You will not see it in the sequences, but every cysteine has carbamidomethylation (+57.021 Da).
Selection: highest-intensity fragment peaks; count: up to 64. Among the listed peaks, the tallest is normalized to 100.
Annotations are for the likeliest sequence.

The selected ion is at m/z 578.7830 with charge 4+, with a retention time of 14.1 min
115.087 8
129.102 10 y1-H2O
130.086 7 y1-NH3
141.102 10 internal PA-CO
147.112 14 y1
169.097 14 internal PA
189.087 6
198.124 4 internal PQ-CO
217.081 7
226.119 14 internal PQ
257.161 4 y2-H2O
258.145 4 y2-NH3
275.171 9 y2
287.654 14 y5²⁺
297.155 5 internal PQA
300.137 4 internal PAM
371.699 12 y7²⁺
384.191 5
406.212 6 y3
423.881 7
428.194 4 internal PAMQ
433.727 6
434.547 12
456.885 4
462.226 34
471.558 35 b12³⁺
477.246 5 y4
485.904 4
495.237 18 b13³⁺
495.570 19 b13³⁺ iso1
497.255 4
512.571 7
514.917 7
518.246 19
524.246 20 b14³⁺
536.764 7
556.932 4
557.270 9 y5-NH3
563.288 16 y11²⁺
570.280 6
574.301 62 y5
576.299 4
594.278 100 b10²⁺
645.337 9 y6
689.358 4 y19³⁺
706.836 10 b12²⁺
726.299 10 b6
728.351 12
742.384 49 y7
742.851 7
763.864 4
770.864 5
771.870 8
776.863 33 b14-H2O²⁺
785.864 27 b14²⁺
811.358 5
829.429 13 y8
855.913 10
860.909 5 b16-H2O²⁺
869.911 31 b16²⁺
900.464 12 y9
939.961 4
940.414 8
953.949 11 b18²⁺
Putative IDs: {"DMGRHEARPHPQASPAPAMQK": "99%"}
Modifications: none; Calculated mass: 2311.1062 Da; Precursor error: -1.4 ppm; Backbone bonds with an ion: 12 of 20; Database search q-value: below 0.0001; Organism: Mus musculus; Residues the ladder does not order: D1-M2, G3-E6, A7-H10, P11-Q12

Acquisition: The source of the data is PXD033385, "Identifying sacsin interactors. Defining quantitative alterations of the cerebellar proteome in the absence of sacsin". The study's record names Homo sapiens and Mus musculus. Conditions of this sample: strain: C57BL/6; material: cerebellum; genotype: wild type; extract: whole tissue lysate (8 M urea); method: Orbitrap Exploris 480. Protein cleavage by trypsin. Precursor fragmentation: HCD.